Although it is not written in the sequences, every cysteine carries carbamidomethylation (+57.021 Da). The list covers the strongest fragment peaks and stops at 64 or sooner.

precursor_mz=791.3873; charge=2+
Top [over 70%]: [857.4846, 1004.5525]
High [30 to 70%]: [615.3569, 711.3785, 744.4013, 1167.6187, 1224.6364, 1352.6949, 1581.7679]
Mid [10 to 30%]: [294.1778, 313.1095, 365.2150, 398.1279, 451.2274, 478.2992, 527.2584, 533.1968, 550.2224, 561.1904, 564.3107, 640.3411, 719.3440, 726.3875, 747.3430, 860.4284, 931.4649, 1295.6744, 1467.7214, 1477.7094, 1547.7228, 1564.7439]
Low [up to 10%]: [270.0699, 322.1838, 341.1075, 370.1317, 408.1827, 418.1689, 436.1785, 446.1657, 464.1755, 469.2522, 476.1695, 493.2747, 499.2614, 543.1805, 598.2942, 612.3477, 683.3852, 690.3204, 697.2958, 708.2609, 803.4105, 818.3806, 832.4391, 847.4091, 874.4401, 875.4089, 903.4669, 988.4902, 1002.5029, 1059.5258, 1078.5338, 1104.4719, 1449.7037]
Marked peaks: y8 at 1004.5525; y7 at 857.4846; y10 at 1224.6364; y6 at 744.4013; y5 at 615.3569; y12 at 1352.6949; prec at 1581.7679; y9 at 1167.6187; y13 at 1467.7214; y4 at 478.2992; y11 at 1295.6744; y3 at 365.2150; b5-NH3 at 398.1279; b6-NH3 at 561.1904; FLEH internal at 527.2584; EHLA internal at 451.2274; y6-H2O at 726.3875; y2 at 294.1778; LEHL internal at 493.2747; b4-NH3 at 341.1075; b10 at 1104.4719; b7-NH3 at 708.2609; y13-H2O at 1449.7037; b3-NH3 at 270.0699; HLAF internal at 469.2522; HLA internal at 322.1838
Proposed sequence: NN(+0.98)GAGYFLEHLAFK
Estimated confidence: almost certain, 99%
Modifications: deamidation on N2 | Molecular formula: C74H104N18O21 | Calculated mass: 1580.7623 Da | Precursor mass error: -1.5 ppm | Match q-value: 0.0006 | Protein's organism: Mus musculus | Observed mass: 1580.760 Da | Order not shown by the fragments: F13-K14

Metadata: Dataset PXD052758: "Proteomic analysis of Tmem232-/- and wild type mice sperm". Organism: Mus musculus. Sample conditions: material: sperm from caudal epididymis; time: 8 weeks old; multiplexed genotypes: Tmem232 knockout and wild type. Digest: trypsin. Measurements were performed with timsTOF Pro as the instrument. Note that fragments of known charge are reported as if singly charged.